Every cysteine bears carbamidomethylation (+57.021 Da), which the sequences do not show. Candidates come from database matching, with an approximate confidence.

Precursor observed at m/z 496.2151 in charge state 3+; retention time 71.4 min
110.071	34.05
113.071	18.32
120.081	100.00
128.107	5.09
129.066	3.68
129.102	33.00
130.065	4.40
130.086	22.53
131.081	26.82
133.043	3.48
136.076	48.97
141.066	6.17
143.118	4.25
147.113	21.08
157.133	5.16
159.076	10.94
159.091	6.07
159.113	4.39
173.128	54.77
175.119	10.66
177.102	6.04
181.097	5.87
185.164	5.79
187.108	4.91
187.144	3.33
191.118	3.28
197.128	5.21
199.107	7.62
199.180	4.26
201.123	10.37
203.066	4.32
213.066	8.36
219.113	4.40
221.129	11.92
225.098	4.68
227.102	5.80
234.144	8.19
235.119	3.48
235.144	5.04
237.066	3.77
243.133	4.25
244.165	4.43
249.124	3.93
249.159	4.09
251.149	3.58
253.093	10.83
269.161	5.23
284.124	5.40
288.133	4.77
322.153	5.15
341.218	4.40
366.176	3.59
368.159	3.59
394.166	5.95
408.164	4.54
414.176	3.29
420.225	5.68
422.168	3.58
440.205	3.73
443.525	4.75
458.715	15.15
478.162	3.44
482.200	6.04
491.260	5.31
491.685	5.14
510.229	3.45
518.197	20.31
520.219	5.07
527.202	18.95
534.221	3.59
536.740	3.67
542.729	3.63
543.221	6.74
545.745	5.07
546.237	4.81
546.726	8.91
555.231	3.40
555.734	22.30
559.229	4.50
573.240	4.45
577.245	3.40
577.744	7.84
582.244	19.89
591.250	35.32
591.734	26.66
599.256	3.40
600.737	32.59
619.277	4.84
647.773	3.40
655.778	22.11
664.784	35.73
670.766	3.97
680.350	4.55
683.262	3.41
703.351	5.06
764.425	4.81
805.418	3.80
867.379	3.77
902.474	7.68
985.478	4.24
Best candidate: GTFAALSELHCDK plus a calcium ion in place of two protons (+37.947 Da), site not determined, probability 0.90
Taxon: Bos taurus
Measured neutral mass: 1485.623 Da
Peaks accounted for: 110.071: imm. H, 120.081: imm. F, 129.102: y1-H2O, 130.086: y1-NH3, 131.081: a2, 133.043: imm. C(cam), 141.066: b2-H2O, 147.113: y1, 159.076: b2, 288.133: b3-H2O, 422.168: y3, 443.525: y11^3, 546.726: y9-H2O^2, 555.734: y9^2, 559.229: y4, 582.244: y10-H2O^2, 591.250: y10^2, 655.778: y11-H2O^2, 664.784: y11^2, 670.766: b12^2

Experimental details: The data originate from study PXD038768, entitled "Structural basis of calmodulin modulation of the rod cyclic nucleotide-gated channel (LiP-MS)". This sample is of Bos taurus origin. Recorded for this sample: material: rod outer segment membranes. Cleavage enzyme: trypsin. MS2 spectra: HCD, acquired on Orbitrap Exploris 480.